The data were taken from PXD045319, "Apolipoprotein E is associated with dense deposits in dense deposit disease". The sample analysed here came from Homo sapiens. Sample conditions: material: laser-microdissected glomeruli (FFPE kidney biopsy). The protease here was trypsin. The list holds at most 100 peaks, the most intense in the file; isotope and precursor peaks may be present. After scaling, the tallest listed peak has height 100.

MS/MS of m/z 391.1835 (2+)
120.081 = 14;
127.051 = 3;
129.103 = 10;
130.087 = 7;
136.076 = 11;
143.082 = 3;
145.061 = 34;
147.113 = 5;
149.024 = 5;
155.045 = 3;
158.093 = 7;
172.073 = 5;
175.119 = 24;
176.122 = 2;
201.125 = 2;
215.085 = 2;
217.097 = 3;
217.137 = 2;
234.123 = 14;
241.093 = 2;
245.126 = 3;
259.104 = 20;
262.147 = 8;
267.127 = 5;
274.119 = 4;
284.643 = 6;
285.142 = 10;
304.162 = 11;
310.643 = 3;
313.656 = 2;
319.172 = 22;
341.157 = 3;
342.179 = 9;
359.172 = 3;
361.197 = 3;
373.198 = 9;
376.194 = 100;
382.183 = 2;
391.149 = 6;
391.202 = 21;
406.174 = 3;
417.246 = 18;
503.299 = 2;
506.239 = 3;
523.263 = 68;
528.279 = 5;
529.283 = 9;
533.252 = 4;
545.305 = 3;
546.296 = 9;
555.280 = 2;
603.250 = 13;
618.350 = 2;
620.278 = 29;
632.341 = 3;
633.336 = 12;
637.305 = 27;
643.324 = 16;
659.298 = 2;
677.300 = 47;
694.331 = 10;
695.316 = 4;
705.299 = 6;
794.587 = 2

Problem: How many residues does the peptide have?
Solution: 8 residues.

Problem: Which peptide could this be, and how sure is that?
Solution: {"SGNFGGSR": "99%"}

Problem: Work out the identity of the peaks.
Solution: 120.081 imm. F | 127.051 b2-H2O | 145.061 b2 | 158.093 y1-NH3 | 172.073 internal-GN | 175.119 y1 | 176.122 y1 13C | 241.093 b3-H2O | 245.126 y2-NH3 | 259.104 b3 | 310.643 y6-NH3++ | 319.172 y3 | 359.172 y4-NH3 | 376.194 y4 | 406.174 b4 | 506.239 y5-NH3 | 523.263 y5 | 620.278 y6-NH3 | 637.305 y6 | 677.300 y7-NH3 | 694.331 y7